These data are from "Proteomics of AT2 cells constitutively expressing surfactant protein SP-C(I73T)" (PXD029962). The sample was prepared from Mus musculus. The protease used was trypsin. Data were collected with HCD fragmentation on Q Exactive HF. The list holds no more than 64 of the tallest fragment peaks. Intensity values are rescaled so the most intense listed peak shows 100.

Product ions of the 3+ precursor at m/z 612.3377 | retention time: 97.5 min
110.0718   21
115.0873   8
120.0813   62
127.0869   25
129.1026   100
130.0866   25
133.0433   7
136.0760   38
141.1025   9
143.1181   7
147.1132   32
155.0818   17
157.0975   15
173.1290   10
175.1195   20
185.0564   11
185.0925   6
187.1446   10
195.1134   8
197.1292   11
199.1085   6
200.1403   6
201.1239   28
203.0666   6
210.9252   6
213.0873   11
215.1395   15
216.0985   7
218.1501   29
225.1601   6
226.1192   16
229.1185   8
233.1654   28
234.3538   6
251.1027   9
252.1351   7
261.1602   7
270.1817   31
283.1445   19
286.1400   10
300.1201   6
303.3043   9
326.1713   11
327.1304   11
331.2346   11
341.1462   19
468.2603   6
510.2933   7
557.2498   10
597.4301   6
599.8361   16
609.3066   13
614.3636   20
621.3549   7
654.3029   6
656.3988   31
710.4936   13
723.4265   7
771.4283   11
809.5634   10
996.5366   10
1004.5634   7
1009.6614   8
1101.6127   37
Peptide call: GVLFYGPPGC[Carbamidomethyl]GK[Carbamidomethyl]TLLAK, moderate, 70%
Observed mass: 1833.991 Da
Peak identities: immonium F = 120.0813, int GP-CO = 127.0869, a2 = 129.1026, y1-NH3 = 130.0866, immonium C(cam) = 133.0433, immonium Y = 136.0760, y1 = 147.1132, int GP = 155.0818, b2 = 157.0975, int TL-CO = 187.1446, int PP = 195.1134, int TL-H2O = 197.1292, y2-H2O = 200.1403, y2-NH3 = 201.1239, int TL = 215.1395, y2 = 218.1501, int LF-CO = 233.1654, int GPP = 252.1351, int LF = 261.1602, b3 = 270.1817, y3 = 331.2346, int PGC[Carbamidomethyl]GK[Carbamidomethyl] = 557.2498, y11++ = 599.8361, int PPGC[Carbamidomethyl]GK[Carbamidomethyl] = 654.3029, y9 = 1004.5634, y10 = 1101.6127